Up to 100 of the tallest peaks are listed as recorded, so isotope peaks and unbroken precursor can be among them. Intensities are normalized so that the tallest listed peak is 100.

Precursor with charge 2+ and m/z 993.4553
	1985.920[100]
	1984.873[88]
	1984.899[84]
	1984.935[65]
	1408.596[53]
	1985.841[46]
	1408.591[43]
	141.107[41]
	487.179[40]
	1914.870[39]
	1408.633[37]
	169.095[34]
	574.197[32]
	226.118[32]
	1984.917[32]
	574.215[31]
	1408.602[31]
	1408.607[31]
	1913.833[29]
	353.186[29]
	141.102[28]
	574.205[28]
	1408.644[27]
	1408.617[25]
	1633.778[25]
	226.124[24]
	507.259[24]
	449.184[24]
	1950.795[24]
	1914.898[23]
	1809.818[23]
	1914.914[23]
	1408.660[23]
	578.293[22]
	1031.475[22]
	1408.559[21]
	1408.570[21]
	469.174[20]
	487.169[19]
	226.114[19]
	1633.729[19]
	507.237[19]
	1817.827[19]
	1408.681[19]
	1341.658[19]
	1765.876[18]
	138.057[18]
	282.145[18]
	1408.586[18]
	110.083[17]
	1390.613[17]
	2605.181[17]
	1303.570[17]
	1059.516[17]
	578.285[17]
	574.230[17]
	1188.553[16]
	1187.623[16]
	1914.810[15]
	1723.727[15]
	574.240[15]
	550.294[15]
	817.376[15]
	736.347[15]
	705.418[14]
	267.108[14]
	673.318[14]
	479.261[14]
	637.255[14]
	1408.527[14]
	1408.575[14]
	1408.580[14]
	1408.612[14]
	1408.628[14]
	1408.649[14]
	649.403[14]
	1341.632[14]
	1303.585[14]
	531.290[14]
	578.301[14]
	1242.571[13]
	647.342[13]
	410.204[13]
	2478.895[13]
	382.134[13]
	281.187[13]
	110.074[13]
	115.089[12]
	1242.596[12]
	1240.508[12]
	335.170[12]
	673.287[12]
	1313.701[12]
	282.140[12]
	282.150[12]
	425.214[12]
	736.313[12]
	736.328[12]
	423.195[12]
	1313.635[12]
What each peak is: y4 487.179 | y5 +S 574.215 | y6 +V 673.287 | y11 1240.508 | y13 +PA 1408.607 | y15 +PQ 1633.729 | y15++ 817.376 | y17 +PS 1817.827 | y18 +P 1914.870 | b2 +AP 169.095 | b4 +PS 353.186 | b6 +PQ 578.293 | b13 1313.635 | b17 1765.876 | y4-H2O 469.174 | y13-H2O 1390.613 | b4-H2O 335.170 | a2 141.102 | parent 1985.920 | H immonium 110.074
Best candidate: APPSPQPATYTCVVSHEDS [confident, 99%]
Elemental formula: C85H128N22O31S; Calculated mass: 1984.8837 Da; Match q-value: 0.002

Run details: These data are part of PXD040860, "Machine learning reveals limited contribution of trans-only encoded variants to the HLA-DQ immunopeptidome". The sample comes from Homo sapiens. Recorded for this sample: run type: fraction series; strain: IHW09072; material: HLA-homozygous B lymphoblastoid cells; medium: RPMI with 15% fetal bovine serum and sodium pyruvate; extract: HLA-DQ-bound peptides (SPVL3 antibody affinity eluate); fraction: RP-HPLC fraction 19. Which protease was used? None; the peptides were measured undigested. The experiment used TripleTOF 5600 as its mass spectrometer.